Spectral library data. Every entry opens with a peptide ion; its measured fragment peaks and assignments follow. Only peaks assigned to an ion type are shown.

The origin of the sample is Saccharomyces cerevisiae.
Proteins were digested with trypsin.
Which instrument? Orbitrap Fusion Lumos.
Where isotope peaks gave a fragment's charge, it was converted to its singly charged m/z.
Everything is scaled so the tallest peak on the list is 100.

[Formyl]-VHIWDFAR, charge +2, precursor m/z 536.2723
223.156 4 internal HI-CO
229.130 2 y2-NH3
237.135 19 a2
246.156 2 y2
247.119 19 b2-H2O
251.151 5 internal HI
265.130 77 b2
302.115 1 internal WD
350.220 4 a3
360.204 4 b3-H2O
376.197 2 y3-NH3
378.214 12 b3
393.225 32 y3
415.198 1 internal IWD
449.183 1 internal WDF
491.225 1 y4-NH3
508.252 14 y4
564.292 1 b4
661.310 4 b5-H2O
677.305 3 y5-NH3
679.322 6 b5
694.332 100 y5
807.416 76 y6
826.391 2 b6
944.476 9 y7
Assignment confidence: high